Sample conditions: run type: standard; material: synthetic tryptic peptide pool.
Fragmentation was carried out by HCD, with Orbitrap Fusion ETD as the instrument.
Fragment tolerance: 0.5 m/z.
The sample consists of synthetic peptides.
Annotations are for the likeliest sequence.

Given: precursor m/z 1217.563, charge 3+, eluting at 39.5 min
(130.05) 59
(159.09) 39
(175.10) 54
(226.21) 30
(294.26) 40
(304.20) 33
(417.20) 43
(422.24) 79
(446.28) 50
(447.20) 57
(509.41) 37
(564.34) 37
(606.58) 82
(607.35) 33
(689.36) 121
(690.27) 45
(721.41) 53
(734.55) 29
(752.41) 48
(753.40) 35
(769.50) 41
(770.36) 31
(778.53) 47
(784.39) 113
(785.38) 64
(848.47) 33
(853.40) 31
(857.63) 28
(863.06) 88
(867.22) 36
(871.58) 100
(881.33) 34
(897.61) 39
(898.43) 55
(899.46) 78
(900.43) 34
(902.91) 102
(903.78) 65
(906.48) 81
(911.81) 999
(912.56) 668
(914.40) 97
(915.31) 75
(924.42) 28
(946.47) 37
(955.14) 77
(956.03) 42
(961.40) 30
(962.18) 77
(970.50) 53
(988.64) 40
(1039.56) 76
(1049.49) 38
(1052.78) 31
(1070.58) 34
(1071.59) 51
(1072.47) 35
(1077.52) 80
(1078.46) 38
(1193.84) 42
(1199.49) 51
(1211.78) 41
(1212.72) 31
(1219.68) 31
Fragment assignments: 175.10 -> y1, 304.20 -> y2, 564.34 -> y4, 784.39 -> y6, 899.46 -> y7, 970.50 -> y8, 1071.59 -> y9, 911.81 -> y16^2, 689.36 -> b6, 914.40 -> b8, 1077.52 -> b9, 721.41 -> b12^2, 871.58 -> b14^2, 902.91 -> y16-H2O^2, 226.21 -> a2, 1049.49 -> a9, 159.09 -> W immonium, 690.27 -> b6 isotope, 785.38 -> y6 isotope, 900.43 -> y7 isotope, 1072.47 -> y9 isotope, 1078.46 -> b9 isotope
Top hit: RPYTGNPQYSYNNWSPPVQSNETAN[+0.9840]GYFLER
Confidence: 0.40
Also possible: RPYTGNPQYSYNNWSPPVQSNETANGYFLER as its M+1 isotope, 0.15; RPYTGNPQYSYNNWSPPVQSN[+0.9840]ETANGYFLER, 0.10; RPYTGNPQYSYNN[+0.9840]WSPPVQSNETANGYFLER, 0.10